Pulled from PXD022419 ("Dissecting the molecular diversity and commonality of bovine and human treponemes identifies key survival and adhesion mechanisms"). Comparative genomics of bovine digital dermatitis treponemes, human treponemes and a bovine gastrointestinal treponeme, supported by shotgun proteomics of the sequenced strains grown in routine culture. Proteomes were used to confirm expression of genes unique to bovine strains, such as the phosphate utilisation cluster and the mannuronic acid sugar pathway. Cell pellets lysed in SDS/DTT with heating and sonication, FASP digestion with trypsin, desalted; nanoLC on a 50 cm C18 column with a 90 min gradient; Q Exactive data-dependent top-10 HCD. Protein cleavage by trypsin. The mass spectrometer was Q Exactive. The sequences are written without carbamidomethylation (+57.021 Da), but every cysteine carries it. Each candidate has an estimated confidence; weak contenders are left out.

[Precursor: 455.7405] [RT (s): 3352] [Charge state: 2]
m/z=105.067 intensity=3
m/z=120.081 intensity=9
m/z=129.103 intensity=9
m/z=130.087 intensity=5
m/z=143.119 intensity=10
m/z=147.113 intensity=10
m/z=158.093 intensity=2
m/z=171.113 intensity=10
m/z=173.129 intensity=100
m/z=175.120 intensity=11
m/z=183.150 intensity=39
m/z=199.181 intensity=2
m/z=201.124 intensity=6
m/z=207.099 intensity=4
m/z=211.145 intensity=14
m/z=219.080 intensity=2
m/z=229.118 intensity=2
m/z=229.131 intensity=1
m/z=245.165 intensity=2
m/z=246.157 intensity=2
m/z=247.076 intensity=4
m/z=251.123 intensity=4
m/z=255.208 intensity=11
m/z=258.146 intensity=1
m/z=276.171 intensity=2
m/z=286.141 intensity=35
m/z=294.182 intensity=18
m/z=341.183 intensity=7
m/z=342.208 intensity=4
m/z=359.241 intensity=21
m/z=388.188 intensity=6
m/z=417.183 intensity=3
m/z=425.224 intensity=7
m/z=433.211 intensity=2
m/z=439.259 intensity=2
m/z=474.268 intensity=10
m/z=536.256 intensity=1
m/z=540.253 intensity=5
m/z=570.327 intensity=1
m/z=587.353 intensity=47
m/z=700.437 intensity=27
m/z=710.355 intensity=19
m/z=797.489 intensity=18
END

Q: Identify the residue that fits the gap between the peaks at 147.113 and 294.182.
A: The separation is 147.069, consistent with phenylalanine (F) at residue mass 147.068.

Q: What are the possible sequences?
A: SIGLDMFK
P(correct): 99%

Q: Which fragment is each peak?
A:
- immonium F, 120.081
- y1-H2O, 129.103
- y1-NH3, 130.087
- y1, 147.113
- a2, 173.129
- b2, 201.124
- b3, 258.146
- y2-H2O, 276.171
- int. GLD, 286.141
- y2, 294.182
- int. GLDM, 417.183
- y3, 425.224
- y4, 540.253
- y6, 710.355
Probable co-eluting peptide: IPILDLAR (2+, m/z 455.79): y1 175.120, b2 211.145, y2 246.157, y3 359.241, y4 474.268, y5 587.353, y6 700.437, y7 797.489